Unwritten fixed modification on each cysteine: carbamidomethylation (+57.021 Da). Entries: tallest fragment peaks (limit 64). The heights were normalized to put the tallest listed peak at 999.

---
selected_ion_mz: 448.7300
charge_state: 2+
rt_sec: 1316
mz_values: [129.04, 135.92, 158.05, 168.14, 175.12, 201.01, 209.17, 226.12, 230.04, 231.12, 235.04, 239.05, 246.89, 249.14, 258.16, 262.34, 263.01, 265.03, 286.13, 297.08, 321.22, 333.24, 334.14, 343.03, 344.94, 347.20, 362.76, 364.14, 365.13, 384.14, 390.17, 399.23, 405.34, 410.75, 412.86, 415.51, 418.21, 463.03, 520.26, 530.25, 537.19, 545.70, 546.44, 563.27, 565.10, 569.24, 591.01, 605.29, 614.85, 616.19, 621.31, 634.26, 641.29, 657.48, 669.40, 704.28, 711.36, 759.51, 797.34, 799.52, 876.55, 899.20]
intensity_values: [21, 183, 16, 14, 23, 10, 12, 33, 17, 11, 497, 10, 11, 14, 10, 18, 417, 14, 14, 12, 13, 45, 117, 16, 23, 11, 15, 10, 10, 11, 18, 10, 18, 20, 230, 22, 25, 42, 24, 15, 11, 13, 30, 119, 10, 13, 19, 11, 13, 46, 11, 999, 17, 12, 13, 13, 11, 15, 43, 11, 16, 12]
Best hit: VYAETASR (0.99)
Modified residues: none | Elemental formula: C38H61N11O14 | Error: +6.1 ppm | Explained intensity: 71% | Backbone bonds with an ion: 5 of 7 | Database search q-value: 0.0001 | Measured neutral mass: 895.445 Da | Stretches of unproven order: E4-T5, A6-S7
Identified fragments: 175.12: y1; 333.24: y3; 563.27: y5; 634.26: y6; 797.34: y7; 263.01: b2; 334.14: b3; 616.19: y6-H2O; 235.04: a2; 135.92: imm(Y)

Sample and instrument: The sample analysed here came from Leishmania donovani. The sample: strain: HU3; material: promastigote cells; time: mid-logarithmic growth phase; medium: RPMI with 10% fetal bovine serum and hemin. Digestion was done with trypsin. The peptides were measured on LTQ Orbitrap Velos. Fragment m/z values are accurate only to about 0.5.